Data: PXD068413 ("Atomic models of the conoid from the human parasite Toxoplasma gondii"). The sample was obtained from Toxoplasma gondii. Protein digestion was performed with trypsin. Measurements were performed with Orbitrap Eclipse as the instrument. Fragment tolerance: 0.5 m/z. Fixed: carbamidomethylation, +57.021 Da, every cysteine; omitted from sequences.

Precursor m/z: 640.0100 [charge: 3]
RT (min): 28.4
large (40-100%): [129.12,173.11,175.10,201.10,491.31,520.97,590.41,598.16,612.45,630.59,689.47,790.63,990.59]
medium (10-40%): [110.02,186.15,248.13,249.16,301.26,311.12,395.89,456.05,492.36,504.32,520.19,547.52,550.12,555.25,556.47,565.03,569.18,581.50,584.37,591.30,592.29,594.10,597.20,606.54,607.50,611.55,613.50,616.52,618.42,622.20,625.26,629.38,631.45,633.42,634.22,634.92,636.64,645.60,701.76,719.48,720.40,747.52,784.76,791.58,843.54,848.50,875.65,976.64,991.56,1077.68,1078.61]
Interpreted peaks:
y1 +R 175.10
y4 +TSK 491.31
y5 +V 590.41
y6 +V 689.47
y7 +T 790.63
y7(2+) 395.89
y9 +EA 990.59
y12(2+) +PSD 645.60
b5 629.38
b10(2+) 565.03
y8-18 843.54
b2-18 248.13
immonium H 110.02
y5+i 591.30
y7+i 791.58
y9+i 991.56
Proposed peptide: QHLHLPSDEATVVTSKR (confident)
PTMs: none; Formula: C82H136N26O27; Precursor error: +0.7 ppm; Explained intensity: 31%; Backbone bonds with an ion: 7 of 16; Protein match: Dihydrolipoamide acetyltransferase component of pyruvate dehydrogenase complex (PDHE2, S8GMY7); Location: 648-664; Residues whose order the peaks leave open: Q1-L5, P6-D8, E9-A10, T14-K16